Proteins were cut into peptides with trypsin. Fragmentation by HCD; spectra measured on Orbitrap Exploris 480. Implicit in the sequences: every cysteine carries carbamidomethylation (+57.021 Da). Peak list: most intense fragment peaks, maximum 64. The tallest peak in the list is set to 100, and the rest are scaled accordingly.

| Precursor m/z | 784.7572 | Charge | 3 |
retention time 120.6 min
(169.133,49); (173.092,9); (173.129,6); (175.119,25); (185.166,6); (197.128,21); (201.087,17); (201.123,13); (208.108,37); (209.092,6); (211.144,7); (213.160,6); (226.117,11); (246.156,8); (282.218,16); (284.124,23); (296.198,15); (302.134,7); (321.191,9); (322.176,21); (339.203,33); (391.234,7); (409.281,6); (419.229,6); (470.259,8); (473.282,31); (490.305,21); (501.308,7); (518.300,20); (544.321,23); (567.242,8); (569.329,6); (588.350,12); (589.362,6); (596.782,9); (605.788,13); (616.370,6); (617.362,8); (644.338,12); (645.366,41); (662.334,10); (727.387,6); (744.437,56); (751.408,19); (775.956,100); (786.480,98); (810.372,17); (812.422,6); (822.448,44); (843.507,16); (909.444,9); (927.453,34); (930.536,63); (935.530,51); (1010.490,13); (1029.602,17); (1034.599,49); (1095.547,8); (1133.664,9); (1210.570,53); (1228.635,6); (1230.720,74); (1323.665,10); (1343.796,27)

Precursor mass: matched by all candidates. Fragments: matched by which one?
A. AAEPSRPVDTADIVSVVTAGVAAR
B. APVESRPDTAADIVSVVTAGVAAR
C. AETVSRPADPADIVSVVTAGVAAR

AETVSRPADPADIVSVVTAGVAAR, candidate C. The counts of b and y ions that match are 15 for A, 14 for B and 19 for C.

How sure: 0.99
Peak identities: y(10) at 930.536, y(8) at 744.437, b(12) at 1210.570, y(7) at 645.366, b(9) at 927.453, y(5) at 473.282, y(1) at 175.119, y(6) at 544.321, b(3)-H2O at 284.124, y(11) at 1029.602, b(2) at 201.087, y(9) at 843.507, b(12)²⁺ at 605.788, b(6) at 644.338, b(13)²⁺ at 662.334, b(13) at 1323.665, a(2) at 173.092, b(9)-H2O at 909.444, b(12)-H2O²⁺ at 596.782, y(2) at 246.156, b(11) at 1095.547, internal-PADPAD at 567.242, b(3) at 302.134, b(8) at 812.422